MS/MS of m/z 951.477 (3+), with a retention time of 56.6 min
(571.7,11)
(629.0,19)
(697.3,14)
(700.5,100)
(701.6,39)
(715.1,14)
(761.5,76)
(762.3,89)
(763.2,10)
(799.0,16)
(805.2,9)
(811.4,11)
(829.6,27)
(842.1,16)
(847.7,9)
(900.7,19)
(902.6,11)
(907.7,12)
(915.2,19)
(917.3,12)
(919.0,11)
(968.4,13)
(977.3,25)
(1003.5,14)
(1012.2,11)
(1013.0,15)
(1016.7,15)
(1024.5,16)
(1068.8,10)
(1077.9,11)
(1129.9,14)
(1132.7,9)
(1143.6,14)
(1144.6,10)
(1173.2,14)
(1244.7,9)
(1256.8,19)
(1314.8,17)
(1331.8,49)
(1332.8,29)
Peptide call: LPSPPGPQELLDSPPALY(ph)AEPLDSLR - strong
PTMs: phosphorylation on Y18
Theoretical neutral mass: 2851.4045 Da
Bond coverage: 10 of 25
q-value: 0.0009
Protein match: Docking protein 1 (DOK1, Q99704)
Protein's organism: Homo sapiens
Precursor neutral mass: 2851.409 Da
Residues the ladder does not order: L1-L10, P15-A16, P21-R26
Identified fragments:
700.5  y6
829.6  y7
900.7  y8
1143.6  y9
1256.8  y10
629.0  y10++
761.5  y13++
805.2  y14++
919.0  y16++
1016.7  b10
1129.9  b11
1244.7  b12
1331.8  b13
715.1  b14++
799.0  b16++
977.3  b18++
701.6  y6 M+1
1144.6  y9 M+1
1332.8  b13 M+1

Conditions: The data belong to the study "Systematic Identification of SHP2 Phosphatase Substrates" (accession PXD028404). Material from Homo sapiens was analysed. EGF-stimulated HEK293 cells; tryptic digestion; phosphopeptides enriched by PolyMAC after immunoprecipitation, or by PT66 pY antibody plus PolyMAC for global analysis; LC-MS/MS on LTQ Orbitrap Velos; Proteome Discoverer 2.2. Experimental condition: strain: HEK293 SHP2 knockout; material: cells; genotype: SHP2 C459S/D425A substrate-trapping mutant; treatment: EGF; extract: global, PT66 phosphotyrosine antibody and PolyMAC enrichment. Protease used: trypsin. These are CID spectra acquired on LTQ Orbitrap Velos. The fragment scans are low resolution (about ±0.5 m/z).